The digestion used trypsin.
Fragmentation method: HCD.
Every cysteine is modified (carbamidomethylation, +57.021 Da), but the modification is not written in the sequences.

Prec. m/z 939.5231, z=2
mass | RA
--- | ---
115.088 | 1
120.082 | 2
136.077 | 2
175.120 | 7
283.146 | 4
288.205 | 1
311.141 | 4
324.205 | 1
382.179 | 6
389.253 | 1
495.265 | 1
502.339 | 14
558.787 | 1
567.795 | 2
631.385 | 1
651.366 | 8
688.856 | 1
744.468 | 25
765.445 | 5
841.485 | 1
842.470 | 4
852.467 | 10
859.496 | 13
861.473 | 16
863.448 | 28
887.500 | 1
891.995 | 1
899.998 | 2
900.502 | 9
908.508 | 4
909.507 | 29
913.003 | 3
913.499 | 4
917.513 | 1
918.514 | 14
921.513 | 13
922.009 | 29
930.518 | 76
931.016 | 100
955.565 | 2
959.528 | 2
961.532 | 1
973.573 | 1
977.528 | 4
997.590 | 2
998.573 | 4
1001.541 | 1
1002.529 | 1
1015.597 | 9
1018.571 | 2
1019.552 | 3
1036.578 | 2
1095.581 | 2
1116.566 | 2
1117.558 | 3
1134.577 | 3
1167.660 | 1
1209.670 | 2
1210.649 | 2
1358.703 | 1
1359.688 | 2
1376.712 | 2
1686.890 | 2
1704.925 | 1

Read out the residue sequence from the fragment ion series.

Neutral precursor mass: 1877.032 Da, from m/z 939.5231 at charge 2+.

In the y series, reading runs from the C-terminus and begins at water plus a proton (19.018):
y1 175.120: +156.102 = R
y2 288.205: +113.085 = L/I
y3 389.253: +101.048 = T
y4 502.339: +113.086 = L/I
y5 631.385: +129.046 = E
y6 744.468: +113.083 = L/I
y7 859.496: +115.028 = D
y8 1015.597: +156.101 = R
From: last y ion; to: whole peptide (MH+); difference: 862.44 = residues left unassigned

b fragments, read from the N-terminus, starting with one proton (1.007):
b2 311.141: +310.134 = a gap, perhaps F + Y
b3 382.179: +71.038 = A
b4 495.265: +113.086 = L/I
b5 651.366: +156.101 = R
b7 863.448: +212.082 = a gap, perhaps D + P
b8 1019.552: +156.104 = R
b9 1134.577: +115.025 = D
b11 1376.712: +242.135 = a gap, perhaps E + L/I, or K + N

Combined: <310.134>ALR<212.082>RDLELTLR. These steps give only the mass of each gap. L = Leu or Ile.

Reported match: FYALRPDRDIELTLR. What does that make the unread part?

310.134 = FY (calculated 310.132)
212.082 = PD (calculated 212.080)
Total: 1877.016 Da calculated, 1877.032 Da from the precursor.

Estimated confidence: 99%
Peak labels:
ion	m/z
imm. F	120.082
imm. Y	136.077
y1	175.120
a2	283.146
y2	288.205
b2	311.141
b3	382.179
y3	389.253
b4	495.265
y4	502.339
b9-H2O^2+	558.787
b9^2+	567.795
y5	631.385
b5	651.366
b11^2+	688.856
y6	744.468
y7-H2O	841.485
y7-NH3	842.470
b14^2+	852.467
y7	859.496
b7	863.448
prec-H2O^2+	930.518
prec-NH3^2+	931.016
y8-H2O	997.590
y8-NH3	998.573
b8-H2O	1001.541
b8-NH3	1002.529
y8	1015.597
b8	1019.552
b9-H2O	1116.566
b9-NH3	1117.558
b9	1134.577
y10-H2O	1209.670
y10-NH3	1210.649
b11-H2O	1358.703
b11-NH3	1359.688
b11	1376.712
b14-NH3	1686.890